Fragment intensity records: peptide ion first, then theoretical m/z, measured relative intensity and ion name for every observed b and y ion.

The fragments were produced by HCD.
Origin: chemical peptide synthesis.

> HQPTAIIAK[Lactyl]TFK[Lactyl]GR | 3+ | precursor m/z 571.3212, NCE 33
175.119  270 [y1]
232.140  221 [y2]
266.125  503 [b2]
290.166  35 [y4^2]
432.257  234 [y3]
535.262  398 [b5]
567.319  42 [b10^2]
579.325  501 [y4]
648.346  729 [b6]
680.373  999 [y5]
761.430  179 [b7]
832.468  193 [b8]
880.489  473 [y6]
951.526  599 [y7]
1064.610  84 [y8]

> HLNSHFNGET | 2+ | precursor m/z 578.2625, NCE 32
120.066  309 [y1]
249.108  60 [y2]
251.150  805 [b2]
295.146  584 [b5^2]
306.130  35 [y3]
365.193  77 [b3]
368.680  335 [b6^2]
425.701  859 [b7^2]
452.225  181 [b4]
454.212  999 [b8^2]
509.733  76 [y9^2]
518.733  838 [b9^2]
567.241  34 [y5]
589.284  505 [b5]
704.300  51 [y6]
736.353  288 [b6]
791.332  35 [y7]
850.395  68 [b7]
905.375  171 [y8]
907.417  53 [b8]
1018.459  127 [y9]
1036.459  59 [b9]

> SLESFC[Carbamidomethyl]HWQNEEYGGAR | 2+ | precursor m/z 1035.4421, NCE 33
175.119  999 [y1]
201.123  106 [b2]
246.156  342 [y2]
360.199  564 [y4]
523.262  694 [y5]
991.926  246 [y16^2]

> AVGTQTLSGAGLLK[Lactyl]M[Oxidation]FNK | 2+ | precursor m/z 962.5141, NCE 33
147.113  999 [y1]
171.113  420 [b2]
228.134  751 [b3]
261.156  415 [y2]
408.224  508 [y3]
943.484  839 [b11]
1038.565  339 [y8]
1166.624  500 [y10]
1253.656  636 [y11]
1467.788  365 [y13]

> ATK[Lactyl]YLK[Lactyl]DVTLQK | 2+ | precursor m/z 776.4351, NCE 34
147.113  215 [y1]
173.092  130 [b2]
275.171  266 [y2]
373.208  453 [b3]
388.255  290 [y3]
425.239  18 [b6^2]
489.303  504 [y4]
508.803  17 [y8^2]
532.287  29 [b8^2]
536.271  140 [b4]
588.372  296 [y5]
639.353  97 [b10^2]
649.356  81 [b5]
690.393  43 [y10^2]
703.398  560 [y6]
849.472  29 [b6]
903.515  849 [y7]
964.499  20 [b7]
1016.599  969 [y8]
1179.662  999 [y9]
1379.778  149 [y10]

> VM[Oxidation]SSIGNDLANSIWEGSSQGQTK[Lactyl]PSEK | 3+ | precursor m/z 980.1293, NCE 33
147.113  362 [y1]
276.155  315 [y2]
381.206  12 [y6^2]
460.240  247 [y4]
591.281  15 [b6]
653.318  342 [y12^2]
933.435  93 [b9]
946.484  12 [y8]
967.958  17 [y17^2]
1248.607  21 [y11]
1288.600  81 [b24^2]
1305.628  999 [y12]
1434.671  67 [y13]

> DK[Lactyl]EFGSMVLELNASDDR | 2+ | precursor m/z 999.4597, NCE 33
175.119  531 [y1]
290.146  619 [y2]
316.150  727 [b2]
405.173  85 [y3]
445.193  853 [b3]
492.205  194 [y4]
563.242  263 [y5]
592.261  57 [b4]
649.283  77 [b5]
677.285  295 [y6]
736.315  83 [b6]
790.369  496 [y7]
919.412  570 [y8]
1032.496  999 [y9]
1131.564  553 [y10]
1262.604  346 [y11]
1349.637  290 [y12]
1406.658  643 [y13]
1553.726  468 [y14]
1682.769  156 [y15]